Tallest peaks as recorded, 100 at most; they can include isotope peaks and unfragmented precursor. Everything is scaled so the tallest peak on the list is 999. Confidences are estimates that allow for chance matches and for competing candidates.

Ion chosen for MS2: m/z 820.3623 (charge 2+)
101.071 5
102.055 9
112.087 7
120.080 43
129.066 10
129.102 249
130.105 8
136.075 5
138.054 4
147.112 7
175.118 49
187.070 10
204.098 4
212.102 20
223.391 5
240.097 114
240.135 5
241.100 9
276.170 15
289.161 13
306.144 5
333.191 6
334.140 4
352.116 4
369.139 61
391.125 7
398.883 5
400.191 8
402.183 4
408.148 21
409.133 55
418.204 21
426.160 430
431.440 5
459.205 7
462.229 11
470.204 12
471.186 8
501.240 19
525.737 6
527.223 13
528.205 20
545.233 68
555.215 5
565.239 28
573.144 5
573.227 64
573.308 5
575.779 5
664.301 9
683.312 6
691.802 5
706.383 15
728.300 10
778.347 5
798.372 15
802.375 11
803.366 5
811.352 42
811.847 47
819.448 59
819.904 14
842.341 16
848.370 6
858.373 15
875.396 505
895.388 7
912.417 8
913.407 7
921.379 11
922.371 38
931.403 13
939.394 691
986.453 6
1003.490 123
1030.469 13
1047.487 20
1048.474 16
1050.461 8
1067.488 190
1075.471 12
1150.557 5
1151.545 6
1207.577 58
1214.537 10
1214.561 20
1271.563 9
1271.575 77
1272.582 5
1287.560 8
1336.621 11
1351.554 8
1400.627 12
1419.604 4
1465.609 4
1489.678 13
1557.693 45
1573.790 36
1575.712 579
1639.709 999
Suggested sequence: [Gln->pyro-Glu]-QQEGFKPNYM[Oxidation]ENR, probability 99%
Modifications: cyclisation to pyroglutamate on the N-terminus and oxidation on M10 | Molecular formula: C70H102N20O24S | Theoretical neutral mass: 1638.7097 Da | Precursor mass error: +0.2 ppm | Share of listed intensity explained: 77% | Bonds covered: 11 of 12 | From protein: Paraspeckle component 1 (PSPC1, Q8WXF1) | Protein positions: 375-387 | Protein's organism: Homo sapiens | Precursor neutral mass: 1638.710 Da
Annotated peaks:
prec	1639.709
y7	939.394
y7-CH4SO	875.396
b4	426.160
y8	1067.488
y8-CH4SO	1003.490
b2	240.097
y10	1271.575
a5	545.233
b5	573.227
b3	369.139
y10-CH4SO	1207.577
b4-NH3	409.133
y1	175.118
prec-NH3(2+)	811.847
imm. F	120.080
prec-H2O(2+)	811.352
y7-NH3	922.371
y4	565.239
b4-H2O	408.148
y3	418.204
a9	1047.487
y9	1214.561
a2	212.102
y4-CH4SO	501.240
y6	842.341
int. FK	276.170
b7	798.372
y2	289.161
y11	1400.627
y7(2+)	470.204
b9	1075.471
y7-H2O	921.379
int. EGFK	462.229
y11-CH4SO	1336.621
y5	728.300
int. EG	187.070
b2 M+1	241.100
y5-CH4SO	664.301
imm. E	102.055
b11	1351.554
b11-CH4SO	1287.560
b8	912.417
y8-NH3	1050.461
y3-H2O	400.191
imm. R-NH3	112.087
int. M[Oxidation]EN	391.125
b8-NH3	895.388
y8-NH3(2+)	525.737
b6-H2O	683.312
int. GFK	333.191
y10 M+1	1272.582
y11-H2O(2+)	691.802
y6-CH4SO	778.347
imm. Y	136.075
imm. Q	101.071
y9-CH4SO	1150.557
b5-H2O	555.215
b12	1465.609
int. EGF	334.140
b3-NH3	352.116

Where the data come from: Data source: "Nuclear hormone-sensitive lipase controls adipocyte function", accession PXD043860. Derived from Homo sapiens. Digestion protease: trypsin. The data come from Q Exactive. Multiply charged fragments may be listed at their singly charged m/z, since the data were charge-deconvoluted.